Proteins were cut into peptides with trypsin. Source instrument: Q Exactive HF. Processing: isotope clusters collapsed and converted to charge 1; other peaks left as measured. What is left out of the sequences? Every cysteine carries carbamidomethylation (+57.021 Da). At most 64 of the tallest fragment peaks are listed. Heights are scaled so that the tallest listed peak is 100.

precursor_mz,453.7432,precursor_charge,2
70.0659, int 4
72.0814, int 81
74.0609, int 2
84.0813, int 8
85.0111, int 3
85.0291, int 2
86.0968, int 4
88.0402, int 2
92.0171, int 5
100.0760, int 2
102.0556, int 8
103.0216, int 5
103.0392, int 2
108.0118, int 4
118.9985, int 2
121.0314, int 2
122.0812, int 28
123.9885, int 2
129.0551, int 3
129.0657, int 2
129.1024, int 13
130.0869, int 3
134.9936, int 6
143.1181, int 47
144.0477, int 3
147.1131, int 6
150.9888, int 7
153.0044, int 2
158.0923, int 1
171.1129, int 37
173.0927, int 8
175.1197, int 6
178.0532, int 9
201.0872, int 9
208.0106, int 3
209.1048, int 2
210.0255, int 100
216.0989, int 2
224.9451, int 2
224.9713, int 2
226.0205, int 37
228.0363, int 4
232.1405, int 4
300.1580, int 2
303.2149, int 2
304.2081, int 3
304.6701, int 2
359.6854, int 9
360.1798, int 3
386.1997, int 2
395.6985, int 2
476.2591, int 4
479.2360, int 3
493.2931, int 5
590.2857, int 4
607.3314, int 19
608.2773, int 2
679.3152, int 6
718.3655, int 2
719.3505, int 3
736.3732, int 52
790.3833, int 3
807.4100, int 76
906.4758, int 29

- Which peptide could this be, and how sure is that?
  VAENW(kyn)RK
Match probability: 90%

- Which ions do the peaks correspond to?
  72.0814 (imm. V) | 84.0813 (imm. K-NH3) | 102.0556 (imm. E) | 129.1024 (y1-H2O) | 130.0869 (y1-NH3) | 143.1181 (a2) | 147.1131 (y1) | 171.1129 (b2) | 173.0927 (internal AE-CO) | 201.0872 (internal AE) | 300.1580 (b3) | 303.2149 (y2) | 359.6854 (y5-H2O²⁺) | 360.1798 (y5-NH3²⁺) | 395.6985 (y6-NH3²⁺) | 476.2591 (y3-NH3) | 493.2931 (y3) | 607.3314 (y4) | 718.3655 (y5-H2O) | 719.3505 (y5-NH3) | 736.3732 (y5) | 790.3833 (y6-NH3) | 807.4100 (y6) | 906.4758 (p)

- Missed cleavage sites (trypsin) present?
  Yes: after R6 (1 in all).

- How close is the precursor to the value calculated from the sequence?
  Calculation gives m/z 453.7432, hence an error of -0.1 ppm.

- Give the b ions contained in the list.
  b2 and b3.

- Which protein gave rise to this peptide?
  Large ribosomal subunit protein eL32 (RPL32, P38061, Saccharomyces cerevisiae), residues 28 to 34.